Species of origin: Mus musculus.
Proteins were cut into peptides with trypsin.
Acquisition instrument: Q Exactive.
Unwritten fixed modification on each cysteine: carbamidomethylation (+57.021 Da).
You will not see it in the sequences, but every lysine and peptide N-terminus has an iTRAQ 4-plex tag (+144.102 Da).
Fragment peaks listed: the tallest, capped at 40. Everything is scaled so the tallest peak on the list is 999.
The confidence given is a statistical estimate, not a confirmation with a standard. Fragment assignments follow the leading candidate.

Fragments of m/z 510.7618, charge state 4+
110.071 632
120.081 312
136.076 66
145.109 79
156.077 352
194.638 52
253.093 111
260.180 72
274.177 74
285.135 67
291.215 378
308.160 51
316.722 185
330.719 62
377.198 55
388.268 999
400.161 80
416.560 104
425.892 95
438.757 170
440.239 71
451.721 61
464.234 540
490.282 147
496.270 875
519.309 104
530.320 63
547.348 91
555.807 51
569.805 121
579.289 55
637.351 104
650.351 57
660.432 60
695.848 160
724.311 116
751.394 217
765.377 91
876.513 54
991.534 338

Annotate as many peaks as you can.
291.215 y1 +K
388.268 y2 +P
194.638 y2++
519.309 y3 +M
650.351 y4 +M
765.377 y5 +D
451.721 y6++ +H
547.348 b3 +RVF
274.177 b3++
660.432 b4 +I
330.719 b4++
876.513 b6 +TD
438.757 b6++
991.534 b7 +D
496.270 b7++
569.805 b8++ +F
425.892 b9+++ +H
695.848 b10++ +D
464.234 b10+++
530.320 b3-NH3
253.093 int(HD)
285.135 int(FH)
400.161 int(DFH)
110.071 immonium H
120.081 immonium F
145.109 whole tag

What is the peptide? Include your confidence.
* RVFITDDFHDMMPK (confidence 99%)

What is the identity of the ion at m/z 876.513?
m/z 876.513 is b6: the first 6 residues (RVFITD), charge 1+.

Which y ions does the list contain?
y1, y2, y3, y4, y5 and y6.

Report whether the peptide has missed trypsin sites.
After R1; 1 in total.

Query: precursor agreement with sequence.
Theoretical m/z 510.7626; mass error -1.5 ppm.